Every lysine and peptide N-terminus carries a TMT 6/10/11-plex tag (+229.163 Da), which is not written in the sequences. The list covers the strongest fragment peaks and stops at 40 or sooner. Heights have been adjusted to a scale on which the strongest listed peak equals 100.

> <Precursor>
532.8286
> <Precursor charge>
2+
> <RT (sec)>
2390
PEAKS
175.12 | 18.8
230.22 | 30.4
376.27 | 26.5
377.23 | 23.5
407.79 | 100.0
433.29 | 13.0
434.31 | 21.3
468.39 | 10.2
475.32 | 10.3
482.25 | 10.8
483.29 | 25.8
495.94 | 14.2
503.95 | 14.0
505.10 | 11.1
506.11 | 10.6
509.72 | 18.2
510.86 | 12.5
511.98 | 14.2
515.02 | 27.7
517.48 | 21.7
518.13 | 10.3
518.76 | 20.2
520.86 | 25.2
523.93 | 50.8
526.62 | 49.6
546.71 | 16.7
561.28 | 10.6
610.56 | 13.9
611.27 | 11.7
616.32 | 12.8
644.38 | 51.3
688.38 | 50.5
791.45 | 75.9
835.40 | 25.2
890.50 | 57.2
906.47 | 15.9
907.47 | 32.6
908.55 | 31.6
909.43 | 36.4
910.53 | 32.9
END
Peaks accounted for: 175.12: y1 | 688.38: y6 | 377.23: b1 | 434.31: b2 | 644.38: b4 | 791.45: b5 | 890.50: b6 | 523.93: p-H2O(2+)
Candidates, best first:
1. FGPLFVR (prob. 95%)
PTMs: only the fixed ones | Theoretical neutral mass: 1063.6381 Da | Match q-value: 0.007 | Protein: Pentatricopeptide repeat-containing protein 2, mitochondrial (PTCD2, Q8WV60) | Protein positions: 132-138 | Taxon: Homo sapiens | Neutral mass: 1063.643 Da | Residues the ladder does not order: P3-L4

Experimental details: The sample was taken from Homo sapiens. Proteins were proteolysed with trypsin. For these measurements the instrument was Orbitrap Fusion Lumos and fragmentation was done by CID. Low-resolution MS/MS; allow 0.5 m/z on fragment masses.